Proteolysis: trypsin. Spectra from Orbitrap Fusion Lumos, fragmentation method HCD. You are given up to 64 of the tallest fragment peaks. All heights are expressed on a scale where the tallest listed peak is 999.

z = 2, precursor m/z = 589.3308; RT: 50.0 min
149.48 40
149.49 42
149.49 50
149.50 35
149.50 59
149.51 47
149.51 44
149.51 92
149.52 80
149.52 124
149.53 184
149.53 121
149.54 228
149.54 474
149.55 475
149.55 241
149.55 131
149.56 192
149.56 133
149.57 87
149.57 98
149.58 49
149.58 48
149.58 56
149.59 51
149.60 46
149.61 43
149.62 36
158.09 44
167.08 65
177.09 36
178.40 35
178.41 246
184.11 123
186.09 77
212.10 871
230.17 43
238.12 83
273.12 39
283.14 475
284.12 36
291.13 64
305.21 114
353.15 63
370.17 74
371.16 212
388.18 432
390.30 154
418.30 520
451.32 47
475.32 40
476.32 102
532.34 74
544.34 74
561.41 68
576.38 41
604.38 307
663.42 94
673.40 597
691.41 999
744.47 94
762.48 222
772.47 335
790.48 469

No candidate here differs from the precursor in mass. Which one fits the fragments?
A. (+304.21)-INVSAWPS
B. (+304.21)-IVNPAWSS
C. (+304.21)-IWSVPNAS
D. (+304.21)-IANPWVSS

Result: C, (+304.21)-IWSVPNAS. Totals of matched b and y ions: 2 for A, 1 for B, 7 for C and 1 for D.

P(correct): 99%
Fragment matches: 177.09 -> y2 +AS; 291.13 -> y3 +N; 388.18 -> y4 +P; 418.30 -> b1 +(+304.21)-I; 604.38 -> b2 +W; 691.41 -> b3 +S; 790.48 -> b4 +V; 273.12 -> y3-H2O; 370.17 -> y4-H2O; 371.16 -> y4-NH3; 673.40 -> b3-H2O; 772.47 -> b4-H2O; 390.30 -> a1; 576.38 -> a2; 663.42 -> a3; 762.48 -> a4; 158.09 -> internal NA-CO; 184.11 -> internal PN-CO; 186.09 -> internal NA; 212.10 -> internal PN; 283.14 -> internal PNA; 305.21 -> tag ion